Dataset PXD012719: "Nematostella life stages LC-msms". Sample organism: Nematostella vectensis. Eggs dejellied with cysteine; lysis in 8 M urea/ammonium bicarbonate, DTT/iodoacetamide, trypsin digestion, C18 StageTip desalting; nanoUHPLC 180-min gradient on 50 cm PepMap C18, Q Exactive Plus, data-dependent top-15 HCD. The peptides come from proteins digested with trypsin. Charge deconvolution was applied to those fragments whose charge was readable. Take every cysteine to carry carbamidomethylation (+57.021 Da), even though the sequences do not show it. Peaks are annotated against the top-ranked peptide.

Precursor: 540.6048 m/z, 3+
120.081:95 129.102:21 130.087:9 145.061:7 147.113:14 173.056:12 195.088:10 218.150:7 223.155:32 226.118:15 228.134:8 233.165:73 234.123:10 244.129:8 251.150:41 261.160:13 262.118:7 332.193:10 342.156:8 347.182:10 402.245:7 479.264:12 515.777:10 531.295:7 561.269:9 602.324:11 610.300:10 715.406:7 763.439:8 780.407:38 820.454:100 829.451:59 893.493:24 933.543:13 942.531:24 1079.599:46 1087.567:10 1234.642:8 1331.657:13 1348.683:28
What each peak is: 147.113 [y1+ +K], 218.150 [y2+ +A], 332.193 [y3+ +N], 479.264 [y4+ +F], 610.300 [y5+ +M], 780.407 [y7+ +GL], 893.493 [y8+ +L], 515.777 [y9++ +H], 1087.567 [y10+ +G], 1234.642 [y11+ +F], 1348.683 [y12+ +N], 173.056 [b2+ +DG], 129.102 [y1-H2O+], 130.087 [y1-NH3+], 1331.657 [y12-NH3+], 145.061 [a2+], 244.129 [a3+], 342.156 [internal FGH], 120.081 [imm. F]
Interpretation: DGVNFGHLGLMFNAK 99%
PTMs: none
Theoretical neutral mass: 1618.7926 Da
Error: -0.0 ppm
Share of listed intensity explained: 40%
Cleavages seen: 12 of 14
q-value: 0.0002
Protein match: 3-keto-disaccharide hydrolase domain-containing protein (NEMVEDRAFT_v1g246689, A7SQ30)
Neutral mass: 1618.793 Da